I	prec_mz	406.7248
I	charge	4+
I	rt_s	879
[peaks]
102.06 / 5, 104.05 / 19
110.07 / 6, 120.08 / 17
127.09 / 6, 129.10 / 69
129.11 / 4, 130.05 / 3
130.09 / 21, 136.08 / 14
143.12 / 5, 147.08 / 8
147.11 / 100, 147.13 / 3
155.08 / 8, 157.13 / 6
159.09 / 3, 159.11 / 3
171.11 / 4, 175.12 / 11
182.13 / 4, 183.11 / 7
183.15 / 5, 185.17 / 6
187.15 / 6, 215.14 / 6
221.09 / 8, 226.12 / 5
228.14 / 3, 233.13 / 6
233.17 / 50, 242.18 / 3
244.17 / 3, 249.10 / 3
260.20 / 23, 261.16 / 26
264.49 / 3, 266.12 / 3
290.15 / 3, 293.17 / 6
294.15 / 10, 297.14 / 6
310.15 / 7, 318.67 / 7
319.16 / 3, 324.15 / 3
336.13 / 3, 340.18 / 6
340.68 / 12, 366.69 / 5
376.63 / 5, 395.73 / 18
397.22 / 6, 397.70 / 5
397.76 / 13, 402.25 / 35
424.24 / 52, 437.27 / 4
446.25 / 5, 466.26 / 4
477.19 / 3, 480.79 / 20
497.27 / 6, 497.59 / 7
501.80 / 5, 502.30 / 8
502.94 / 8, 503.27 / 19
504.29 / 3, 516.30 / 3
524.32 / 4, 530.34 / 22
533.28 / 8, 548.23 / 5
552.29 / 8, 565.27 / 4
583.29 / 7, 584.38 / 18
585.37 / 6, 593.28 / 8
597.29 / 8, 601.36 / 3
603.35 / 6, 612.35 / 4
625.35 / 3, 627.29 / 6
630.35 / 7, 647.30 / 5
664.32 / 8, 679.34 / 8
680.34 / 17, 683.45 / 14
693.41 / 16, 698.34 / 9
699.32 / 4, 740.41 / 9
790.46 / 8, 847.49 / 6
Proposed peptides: {"VQHNNALGPYKGGLR": "99%"}
Modified residues: none; Formula: C71H114N24O20; Precursor error: +3.7 ppm; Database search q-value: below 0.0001; Species: Cellulophaga lytica; Order taken from the database: V1-Q2, G12-L14
Assignments:
mz,ion
110.07,imm(H)
129.11,imm(R)
136.08,imm(Y)
175.12,y1
228.14,b2
297.14,b5^2
324.15,b6-NH3^2
395.73,y7^2
402.25,y4
424.24,y8^2
466.26,y13^3
480.79,y9^2
503.27,internal PYKGG
516.30,y10^2
530.34,y5
593.28,b5
630.35,y12^2
647.30,b6-NH3
664.32,b6
693.41,y6
790.46,y7
847.49,y8

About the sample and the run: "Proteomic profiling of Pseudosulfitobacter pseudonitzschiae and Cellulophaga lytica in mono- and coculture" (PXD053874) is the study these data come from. Species listed for the study: Cellulophaga lytica and Pseudosulfitobacter pseudonitzschiae. Sample details: material: cells from agar colonies; medium: RMAR agar (1.2% agar). The digesting enzyme was trypsin. Acquisition: HCD on Orbitrap Exploris 480.